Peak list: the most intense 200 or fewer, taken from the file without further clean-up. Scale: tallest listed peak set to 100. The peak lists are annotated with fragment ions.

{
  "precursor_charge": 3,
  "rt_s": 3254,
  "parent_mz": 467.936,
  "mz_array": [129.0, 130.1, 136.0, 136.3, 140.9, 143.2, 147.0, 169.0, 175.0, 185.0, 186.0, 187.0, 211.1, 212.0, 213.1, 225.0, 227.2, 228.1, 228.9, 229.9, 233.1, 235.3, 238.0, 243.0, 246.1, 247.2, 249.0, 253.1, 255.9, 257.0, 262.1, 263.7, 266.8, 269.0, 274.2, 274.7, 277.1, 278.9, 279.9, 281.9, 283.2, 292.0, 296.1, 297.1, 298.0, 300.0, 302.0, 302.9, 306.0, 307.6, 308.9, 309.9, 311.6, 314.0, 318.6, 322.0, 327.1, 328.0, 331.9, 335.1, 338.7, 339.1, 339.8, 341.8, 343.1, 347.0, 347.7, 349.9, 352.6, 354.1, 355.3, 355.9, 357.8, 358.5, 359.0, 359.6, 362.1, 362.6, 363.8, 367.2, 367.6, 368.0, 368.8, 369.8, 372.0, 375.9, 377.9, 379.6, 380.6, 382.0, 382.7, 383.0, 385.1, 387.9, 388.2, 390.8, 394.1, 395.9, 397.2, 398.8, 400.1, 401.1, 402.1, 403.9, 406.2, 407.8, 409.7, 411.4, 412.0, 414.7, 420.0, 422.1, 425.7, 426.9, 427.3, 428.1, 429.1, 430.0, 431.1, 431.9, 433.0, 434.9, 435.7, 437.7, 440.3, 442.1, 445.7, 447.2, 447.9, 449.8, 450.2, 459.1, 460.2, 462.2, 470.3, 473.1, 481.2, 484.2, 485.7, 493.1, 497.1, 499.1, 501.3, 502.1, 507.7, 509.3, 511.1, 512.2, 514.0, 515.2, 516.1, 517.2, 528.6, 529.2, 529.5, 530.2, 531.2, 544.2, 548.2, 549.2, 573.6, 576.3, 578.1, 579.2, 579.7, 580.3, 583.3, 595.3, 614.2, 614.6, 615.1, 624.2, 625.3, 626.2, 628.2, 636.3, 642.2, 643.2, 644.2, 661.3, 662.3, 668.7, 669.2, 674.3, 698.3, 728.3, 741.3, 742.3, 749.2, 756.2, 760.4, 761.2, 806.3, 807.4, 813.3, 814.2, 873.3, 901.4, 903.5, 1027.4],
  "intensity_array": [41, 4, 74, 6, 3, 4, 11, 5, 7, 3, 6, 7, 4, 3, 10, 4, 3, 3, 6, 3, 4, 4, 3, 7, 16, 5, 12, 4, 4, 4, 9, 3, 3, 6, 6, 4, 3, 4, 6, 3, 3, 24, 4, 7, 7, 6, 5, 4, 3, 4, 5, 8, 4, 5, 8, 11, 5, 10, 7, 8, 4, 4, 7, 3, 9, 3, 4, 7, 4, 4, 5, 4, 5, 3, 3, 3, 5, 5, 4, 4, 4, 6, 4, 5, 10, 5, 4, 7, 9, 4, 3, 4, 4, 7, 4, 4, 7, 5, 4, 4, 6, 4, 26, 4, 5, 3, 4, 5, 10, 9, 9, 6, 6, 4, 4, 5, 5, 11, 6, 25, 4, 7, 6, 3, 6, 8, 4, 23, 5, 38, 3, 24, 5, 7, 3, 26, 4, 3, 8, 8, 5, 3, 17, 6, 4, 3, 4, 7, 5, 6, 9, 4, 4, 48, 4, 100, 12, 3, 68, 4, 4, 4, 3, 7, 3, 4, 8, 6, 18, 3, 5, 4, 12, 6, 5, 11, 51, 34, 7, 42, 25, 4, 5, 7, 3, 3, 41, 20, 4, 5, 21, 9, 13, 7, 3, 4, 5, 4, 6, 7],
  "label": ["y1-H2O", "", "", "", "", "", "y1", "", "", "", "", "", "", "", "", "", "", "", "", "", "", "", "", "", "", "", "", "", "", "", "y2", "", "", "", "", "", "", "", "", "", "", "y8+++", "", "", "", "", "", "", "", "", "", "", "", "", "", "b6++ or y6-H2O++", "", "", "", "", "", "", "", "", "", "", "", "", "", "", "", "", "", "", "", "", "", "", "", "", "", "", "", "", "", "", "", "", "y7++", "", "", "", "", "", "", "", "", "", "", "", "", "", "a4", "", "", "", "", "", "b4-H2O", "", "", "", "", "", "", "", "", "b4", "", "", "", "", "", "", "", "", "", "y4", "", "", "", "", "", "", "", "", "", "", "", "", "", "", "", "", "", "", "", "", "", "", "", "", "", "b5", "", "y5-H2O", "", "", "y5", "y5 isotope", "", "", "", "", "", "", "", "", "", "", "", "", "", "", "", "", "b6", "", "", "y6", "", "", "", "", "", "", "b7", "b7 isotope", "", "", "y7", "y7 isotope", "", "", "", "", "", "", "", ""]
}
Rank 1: KGDEVIVLTGKDK (99%)
Mods: none; Monoisotopic mass: 1400.7875 Da; Cleavages seen: 8 of 12; Organism: Cupriavidus necator; Measured neutral mass: 1400.786 Da

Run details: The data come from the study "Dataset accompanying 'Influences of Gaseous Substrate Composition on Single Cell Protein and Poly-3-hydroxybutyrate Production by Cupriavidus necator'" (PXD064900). The sample was obtained from Cupriavidus necator H16. Recorded for this sample: strain: H16 (ATCC 17699); material: cell pellet; medium: defined minimal medium DSM 55 modified. The proteins underwent trypsin digestion. The instrument used was Orbitrap Fusion Lumos. Fragment m/z values are accurate only to about 0.5.